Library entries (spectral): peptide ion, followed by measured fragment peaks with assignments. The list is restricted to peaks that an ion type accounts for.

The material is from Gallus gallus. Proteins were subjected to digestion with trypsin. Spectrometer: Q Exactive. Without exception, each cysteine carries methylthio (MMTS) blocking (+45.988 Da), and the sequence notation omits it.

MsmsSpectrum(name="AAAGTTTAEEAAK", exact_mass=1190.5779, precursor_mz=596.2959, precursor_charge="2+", peaks={115.087: (62, "a2"), 143.082: (100, "b2"), 147.110: (17, "y1"), 159.076: (5, "GT internal"), 212.102: (9, "AGT-H2O internal"), 214.118: (17, "b3"), 218.150: (10, "y2"), 230.115: (9, "AGT internal"), 271.140: (7, "b4"), 289.186: (14, "y3"), 301.147: (5, "y6-NH3(2+)"), 354.175: (8, "b5-H2O"), 418.230: (14, "y4"), 480.735: (18, "y10-H2O(2+)"), 516.254: (12, "y11-H2O(2+)"), 547.272: (13, "y5"), 551.773: (5, "y12-H2O(2+)"), 618.309: (26, "y6"), 719.358: (40, "y7"), 820.405: (44, "y8"), 885.389: (4, "b10-H2O"), 921.451: (18, "y9"), 960.463: (9, "y10-H2O"), 978.474: (40, "y10"), 1031.501: (8, "y11-H2O"), 1049.511: (25, "y11")})
Confidence: high

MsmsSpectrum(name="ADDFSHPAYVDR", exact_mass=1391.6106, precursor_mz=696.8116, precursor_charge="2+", peaks={110.072: (43, "Imm-H"), 120.081: (8, "Imm-F"), 159.079: (4, "a2"), 169.097: (3, "PA internal"), 175.119: (29, "y1"), 197.103: (4, "SH-CO internal"), 225.099: (8, "SH internal"), 263.104: (1, "DF internal"), 273.118: (4, "y2-NH3"), 290.144: (3, "y2"), 302.098: (18, "b3"), 350.135: (2, "DFS internal"), 360.688: (4, "y6(2+)"), 429.217: (8, "y7(2+)"), 472.733: (2, "y8(2+)"), 536.203: (2, "b5"), 546.265: (5, "y9(2+)"), 552.279: (4, "y4"), 603.782: (6, "y10(2+)"), 623.316: (6, "y5"), 645.262: (11, "a6"), 655.245: (6, "b6-H2O"), 661.295: (2, "y11(2+)"), 673.257: (6, "b6"), 687.809: (3, "prec-H2O(2+)"), 703.346: (3, "y6-NH3"), 720.368: (100, "y6"), 857.427: (12, "y7"), 944.458: (14, "y8")})
Confidence: high

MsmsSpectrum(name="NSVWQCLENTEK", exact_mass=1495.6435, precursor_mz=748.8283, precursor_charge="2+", peaks={101.071: (38, "Imm-Q"), 102.054: (28, "Imm-E"), 147.111: (75, "y1"), 159.093: (100, "Imm-W"), 202.082: (74, "b2"), 276.155: (14, "y2"), 283.140: (49, "b3-H2O"), 301.149: (74, "b3"), 377.203: (14, "y3"), 491.248: (35, "y4"), 620.286: (25, "y5"), 733.369: (22, "y6"), 882.369: (68, "y7"), 993.409: (50, "y8-NH3"), 1010.428: (43, "y8"), 1196.505: (79, "y9")})
Confidence: high

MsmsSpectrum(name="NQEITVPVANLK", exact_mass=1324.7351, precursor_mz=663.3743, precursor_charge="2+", peaks={102.054: (8, "Imm-E"), 130.088: (12, "y1-NH3"), 147.112: (25, "y1"), 243.111: (62, "b2"), 298.173: (14, "TVP internal"), 372.152: (41, "b3"), 382.209: (17, "PVAN internal"), 445.276: (17, "y4"), 495.294: (12, "PVANL internal"), 624.372: (8, "y6-NH3"), 641.390: (100, "y6"), 740.465: (12, "y7"), 841.511: (39, "y8"), 954.604: (21, "y9"), 1083.641: (20, "y10")})
Confidence: high

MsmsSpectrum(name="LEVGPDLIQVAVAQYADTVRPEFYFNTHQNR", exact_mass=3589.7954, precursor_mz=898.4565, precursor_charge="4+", peaks={101.071: (12, "Imm-Q"), 110.072: (12, "Imm-H"), 120.081: (19, "Imm-F"), 136.076: (27, "Imm-Y"), 175.119: (12, "y1"), 213.086: (8, "PD internal"), 215.139: (26, "a2"), 243.135: (43, "b2"), 299.172: (9, "QVA internal"), 326.169: (14, "PDL internal"), 468.281: (5, "a5"), 496.279: (5, "b5"), 567.316: (7, "PDLIQ internal"), 593.299: (5, "b6-H2O"), 706.369: (7, "b7-H2O"), 720.013: (9, "y17(3+)"), 724.391: (9, "b7"), 786.381: (9, "y19(3+)"), 904.943: (31, "y14(2+)"), 962.456: (26, "y15(2+)"), 997.978: (60, "y16(2+)"), 1079.510: (75, "y8"), 1135.025: (19, "y18-NH3(2+)"), 1143.537: (46, "y18(2+)"), 1170.538: (8, "y19-NH3(2+)"), 1179.055: (100, "y19(2+)"), 1228.589: (54, "y20(2+)"), 1255.580: (13, "y21-NH3(2+)"), 1264.110: (88, "y21(2+)"), 1313.644: (44, "y22(2+)"), 1377.670: (35, "y23(2+)"), 1434.200: (16, "y24(2+)")})
Confidence: high